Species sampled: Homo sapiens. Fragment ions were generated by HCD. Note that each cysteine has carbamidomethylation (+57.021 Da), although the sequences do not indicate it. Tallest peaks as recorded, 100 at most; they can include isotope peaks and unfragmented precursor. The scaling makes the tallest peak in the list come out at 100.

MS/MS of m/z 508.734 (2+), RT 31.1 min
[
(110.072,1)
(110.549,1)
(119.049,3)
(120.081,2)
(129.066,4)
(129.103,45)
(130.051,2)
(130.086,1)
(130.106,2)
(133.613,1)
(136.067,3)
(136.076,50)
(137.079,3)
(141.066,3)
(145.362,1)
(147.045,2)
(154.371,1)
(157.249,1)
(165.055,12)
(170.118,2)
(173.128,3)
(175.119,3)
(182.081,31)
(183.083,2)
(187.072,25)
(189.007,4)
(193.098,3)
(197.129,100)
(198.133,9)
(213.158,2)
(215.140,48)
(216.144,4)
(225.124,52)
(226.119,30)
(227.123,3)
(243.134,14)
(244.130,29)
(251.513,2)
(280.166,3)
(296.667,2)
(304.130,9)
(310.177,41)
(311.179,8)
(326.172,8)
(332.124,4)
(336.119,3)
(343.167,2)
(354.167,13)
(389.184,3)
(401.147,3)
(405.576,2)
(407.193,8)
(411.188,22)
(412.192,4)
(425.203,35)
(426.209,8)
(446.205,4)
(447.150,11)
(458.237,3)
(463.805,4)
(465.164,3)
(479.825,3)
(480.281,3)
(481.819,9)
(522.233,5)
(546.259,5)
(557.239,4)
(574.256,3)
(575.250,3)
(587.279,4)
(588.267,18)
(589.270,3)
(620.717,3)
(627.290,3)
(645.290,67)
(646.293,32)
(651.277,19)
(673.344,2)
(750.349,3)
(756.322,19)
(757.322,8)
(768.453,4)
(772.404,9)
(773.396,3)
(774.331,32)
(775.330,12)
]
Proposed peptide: ELEGYDKY
Estimated confidence: 0.99
Close rivals: none
PTMs: none
Chemical formula: C46H65N9O17
Explained intensity: 61%
Source protein: Leucine-rich repeat-containing protein 57 (LRRC57, Q8N9N7)
Position in protein: 220-227
Neutral mass: 1015.453 Da
Order not shown by the fragments: E1-L2
Fragment annotation: imm. Y = 136.076 | imm. Y iso1 = 137.079 | y1+ = 182.081 | y1+ iso1 = 183.083 | EG internal = 187.072 | a2+ = 215.140 | a2+ iso1 = 216.144 | b2-H2O+ = 225.124 | b2+ = 243.134 | DK internal = 244.130 | y2+ = 310.177 | y2+ iso1 = 311.179 | GYD internal = 336.119 | b3-H2O+ = 354.167 | y3-H2O+ = 407.193 | b4-H2O+ = 411.188 | b4-H2O+ iso1 = 412.192 | y3+ = 425.203 | y3+ iso1 = 426.209 | EGYD internal = 465.164 | b5-H2O+ = 574.256 | y4+ = 588.267 | y4+ iso1 = 589.270 | y5+ = 645.290 | y5+ iso1 = 646.293 | y6-H2O+ = 756.322 | y6-H2O+ iso1 = 757.322 | y6+ = 774.331 | y6+ iso1 = 775.330